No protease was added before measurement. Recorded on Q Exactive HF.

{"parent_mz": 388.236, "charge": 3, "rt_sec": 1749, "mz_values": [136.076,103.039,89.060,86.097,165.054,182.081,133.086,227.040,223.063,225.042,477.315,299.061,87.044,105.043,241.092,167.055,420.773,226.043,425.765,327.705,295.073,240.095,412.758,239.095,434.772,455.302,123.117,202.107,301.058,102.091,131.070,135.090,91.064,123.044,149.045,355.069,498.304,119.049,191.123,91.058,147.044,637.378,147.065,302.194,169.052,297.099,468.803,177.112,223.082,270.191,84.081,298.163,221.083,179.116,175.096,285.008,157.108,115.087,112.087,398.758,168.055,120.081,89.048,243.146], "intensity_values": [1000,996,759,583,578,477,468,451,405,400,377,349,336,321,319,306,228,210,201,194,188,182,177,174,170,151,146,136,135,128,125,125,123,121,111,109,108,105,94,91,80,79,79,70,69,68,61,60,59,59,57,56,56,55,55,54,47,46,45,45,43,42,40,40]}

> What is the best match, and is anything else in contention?
RLIDRITLY
Estimated confidence: firm

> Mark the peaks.
y1 at 182.081 | b2 at 270.191 | b4 at 498.304 | b5^2+ at 327.705 | b7^2+ at 434.772 | b5-17 at 637.378 | b7-18^2+ at 425.765 | L/I immonium at 86.097 | R-17 immonium at 112.087 | Y immonium at 136.076

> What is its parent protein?
Nesprin-1 (SYNE1, Q8NF91), residues 6724 to 6732.

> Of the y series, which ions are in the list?
y1.

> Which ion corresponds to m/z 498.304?
It is b4 at m/z 498.304: the first 4 residues (RLID), charge 1+.